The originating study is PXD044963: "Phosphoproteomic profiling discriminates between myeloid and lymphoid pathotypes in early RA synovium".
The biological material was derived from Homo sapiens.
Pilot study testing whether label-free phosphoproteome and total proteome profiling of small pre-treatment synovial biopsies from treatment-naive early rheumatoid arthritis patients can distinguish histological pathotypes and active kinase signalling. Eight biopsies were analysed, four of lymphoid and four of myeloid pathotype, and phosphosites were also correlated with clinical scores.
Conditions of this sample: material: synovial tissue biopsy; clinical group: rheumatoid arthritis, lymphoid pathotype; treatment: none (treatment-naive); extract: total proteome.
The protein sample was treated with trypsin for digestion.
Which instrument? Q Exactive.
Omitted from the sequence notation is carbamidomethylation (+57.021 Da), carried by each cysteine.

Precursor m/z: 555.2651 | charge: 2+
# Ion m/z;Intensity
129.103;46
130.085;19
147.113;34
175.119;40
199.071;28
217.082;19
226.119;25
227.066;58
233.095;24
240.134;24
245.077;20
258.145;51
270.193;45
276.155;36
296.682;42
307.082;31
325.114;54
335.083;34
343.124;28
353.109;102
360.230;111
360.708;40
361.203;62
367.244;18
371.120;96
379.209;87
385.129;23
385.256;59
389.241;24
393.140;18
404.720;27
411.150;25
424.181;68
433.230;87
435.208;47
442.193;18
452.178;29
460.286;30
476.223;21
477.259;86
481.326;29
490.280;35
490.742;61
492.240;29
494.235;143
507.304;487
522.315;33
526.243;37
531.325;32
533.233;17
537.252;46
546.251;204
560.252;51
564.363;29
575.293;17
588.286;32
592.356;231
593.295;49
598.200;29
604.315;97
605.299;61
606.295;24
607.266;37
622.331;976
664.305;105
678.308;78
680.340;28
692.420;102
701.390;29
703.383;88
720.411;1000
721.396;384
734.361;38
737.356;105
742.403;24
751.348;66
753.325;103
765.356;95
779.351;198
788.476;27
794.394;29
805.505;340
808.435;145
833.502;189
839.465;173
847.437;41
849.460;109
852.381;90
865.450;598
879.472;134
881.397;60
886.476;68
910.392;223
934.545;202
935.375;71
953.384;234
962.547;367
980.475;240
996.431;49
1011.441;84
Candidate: Q[+0.9840]DGSVDFGRK (very strong, 99%)
Calculated monoisotopic mass: 1108.5149 Da; Mass error: +0.7 ppm; Share of listed intensity explained: 37%; Backbone bonds with an ion: 8 of 9; From protein: Fibrinogen beta chain (FGB, P02675); Residues: 286-295; Species: Homo sapiens; Residues whose order the peaks leave open: G8-R9
What each peak is: 147.113 (y1), 360.230 (y3), 507.304 (y4), 622.331 (y5), 721.396 (y6), 361.203 (y6^2), 808.435 (y7), 404.720 (y7^2), 865.450 (y8), 433.230 (y8^2), 980.475 (y9), 490.742 (y9^2), 245.077 (b2), 129.103 (y1-H2O), 130.085 (y1-NH3), 490.280 (y4-NH3), 604.315 (y5-H2O), 605.299 (y5-NH3), 703.383 (y6-H2O), 847.437 (y8-H2O), 227.066 (b2-H2O), 371.120 (b4-H2O), 217.082 (a2), 476.223 (internal-DFGR)